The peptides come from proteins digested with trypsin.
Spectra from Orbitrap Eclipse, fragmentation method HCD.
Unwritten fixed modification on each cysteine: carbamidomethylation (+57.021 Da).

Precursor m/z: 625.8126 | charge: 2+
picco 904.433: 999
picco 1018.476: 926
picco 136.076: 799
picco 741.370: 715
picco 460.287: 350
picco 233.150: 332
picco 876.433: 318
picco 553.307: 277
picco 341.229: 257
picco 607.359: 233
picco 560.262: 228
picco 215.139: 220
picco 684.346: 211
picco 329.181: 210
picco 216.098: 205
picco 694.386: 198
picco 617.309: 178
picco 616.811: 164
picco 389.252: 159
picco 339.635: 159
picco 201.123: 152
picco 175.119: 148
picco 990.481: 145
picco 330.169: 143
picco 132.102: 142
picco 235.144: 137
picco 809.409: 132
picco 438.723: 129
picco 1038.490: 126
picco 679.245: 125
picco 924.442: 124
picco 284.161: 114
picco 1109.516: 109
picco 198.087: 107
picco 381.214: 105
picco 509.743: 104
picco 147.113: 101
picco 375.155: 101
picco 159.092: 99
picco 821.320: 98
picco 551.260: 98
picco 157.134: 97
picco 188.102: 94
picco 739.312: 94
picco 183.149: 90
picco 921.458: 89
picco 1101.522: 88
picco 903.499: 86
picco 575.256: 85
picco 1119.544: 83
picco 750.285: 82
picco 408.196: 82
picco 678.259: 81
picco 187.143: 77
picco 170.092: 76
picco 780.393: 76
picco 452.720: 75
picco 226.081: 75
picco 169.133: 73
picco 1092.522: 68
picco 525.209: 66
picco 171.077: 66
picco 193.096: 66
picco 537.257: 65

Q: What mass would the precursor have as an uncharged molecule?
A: 1249.611 Da, which is the difference m/z − 1.00728 multiplied by 2.

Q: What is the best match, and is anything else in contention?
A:
1) ALRPDMGYNTL, firm, 99%

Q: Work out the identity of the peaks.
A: 904.433 = b8, 1018.476 = b9, 136.076 = imm(Y), 741.370 = b7, 233.150 = y2, 876.433 = a8, 553.307 = b5, 341.229 = b3, 560.262 = b10^2, 215.139 = y2-H2O, 684.346 = b6, 329.181 = y3-H2O, 216.098 = internal-NT, 617.309 = prec-H2O^2 isotope, 616.811 = prec-H2O^2, 990.481 = a9, 330.169 = y3-NH3, 132.102 = y1, 198.087 = internal-NT-H2O, 509.743 = b9^2, 551.260 = b10-H2O^2, 157.134 = a2, 188.102 = internal-NT-CO, 1101.522 = b10-H2O, 678.259 = internal-PDMGYN, 452.720 = b8^2

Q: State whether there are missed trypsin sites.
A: Missed cleavages: none.

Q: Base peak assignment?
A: m/z 904.433, ion b8, the first 8 residues (ALRPDMGY), charge 1+.

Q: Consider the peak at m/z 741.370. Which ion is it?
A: The peak at m/z 741.370 comes from b7, that is, the first 7 residues (ALRPDMG), charge 1+.

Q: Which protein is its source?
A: NEK6-subfamily protein kinase (Nek7, A0A9J7G443), residues 21 to 31.